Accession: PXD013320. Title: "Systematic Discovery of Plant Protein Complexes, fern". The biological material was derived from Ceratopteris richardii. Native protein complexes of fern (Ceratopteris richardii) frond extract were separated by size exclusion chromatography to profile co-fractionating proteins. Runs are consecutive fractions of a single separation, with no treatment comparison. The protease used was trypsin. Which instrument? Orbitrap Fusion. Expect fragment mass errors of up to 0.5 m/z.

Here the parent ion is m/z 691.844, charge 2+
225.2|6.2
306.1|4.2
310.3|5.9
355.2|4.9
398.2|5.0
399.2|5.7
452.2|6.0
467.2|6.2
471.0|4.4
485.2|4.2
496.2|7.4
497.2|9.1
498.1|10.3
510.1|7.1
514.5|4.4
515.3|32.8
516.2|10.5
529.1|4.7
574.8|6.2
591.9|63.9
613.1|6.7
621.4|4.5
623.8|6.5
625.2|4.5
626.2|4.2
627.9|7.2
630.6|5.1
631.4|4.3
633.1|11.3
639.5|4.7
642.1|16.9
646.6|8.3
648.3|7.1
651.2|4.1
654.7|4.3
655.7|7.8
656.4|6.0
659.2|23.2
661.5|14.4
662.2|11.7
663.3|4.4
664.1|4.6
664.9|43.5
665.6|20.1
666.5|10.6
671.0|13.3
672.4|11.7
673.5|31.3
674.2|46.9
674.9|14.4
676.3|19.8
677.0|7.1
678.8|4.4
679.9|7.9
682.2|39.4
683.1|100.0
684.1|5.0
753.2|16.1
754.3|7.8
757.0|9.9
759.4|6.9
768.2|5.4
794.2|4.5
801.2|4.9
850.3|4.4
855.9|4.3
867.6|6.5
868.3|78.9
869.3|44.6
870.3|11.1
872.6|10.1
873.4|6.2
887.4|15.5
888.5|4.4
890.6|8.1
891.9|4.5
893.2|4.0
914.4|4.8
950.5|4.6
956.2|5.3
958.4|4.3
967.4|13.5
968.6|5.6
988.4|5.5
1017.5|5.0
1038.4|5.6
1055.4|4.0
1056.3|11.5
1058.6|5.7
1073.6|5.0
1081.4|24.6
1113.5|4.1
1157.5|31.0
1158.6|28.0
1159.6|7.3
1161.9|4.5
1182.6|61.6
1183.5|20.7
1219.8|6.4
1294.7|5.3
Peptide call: TVTNVDAGESVYK - 99%
Calculated mass: 1381.6725 Da
Intensity explained: 48%
Protein: Uncharacterized protein (KP509_09G033200, A0A8T2U6D4)
Taxon: Ceratopteris richardii
Measured neutral mass: 1381.673 Da
Residues the ladder does not order: T1-V2, S10-V11, Y12-K13
Ions assigned:
m/z 683.1: parent-H2O²⁺
m/z 868.3: y(8)
m/z 591.9: y(11)²⁺
m/z 1182.6: y(11)
m/z 869.3: y(8) isotope
m/z 682.2: y(6)
m/z 515.3: b(5)
m/z 1081.4: y(10)
m/z 1183.5: y(11) isotope
m/z 753.2: y(7)
m/z 887.4: b(9)
m/z 967.4: y(9)
m/z 1056.3: b(11)-NH3
m/z 516.2: b(5) isotope
m/z 498.1: b(5)-NH3
m/z 497.2: b(5)-H2O
m/z 754.3: y(7) isotope
m/z 496.2: y(4)
m/z 310.3: y(2)
m/z 399.2: b(4)-NH3
m/z 968.6: y(9) isotope
m/z 1073.6: b(11)
m/z 398.2: b(4)-H2O
m/z 950.5: y(9)-NH3
m/z 625.2: y(5)
m/z 888.5: b(9) isotope
m/z 850.3: y(8)-H2O
m/z 1055.4: b(11)-H2O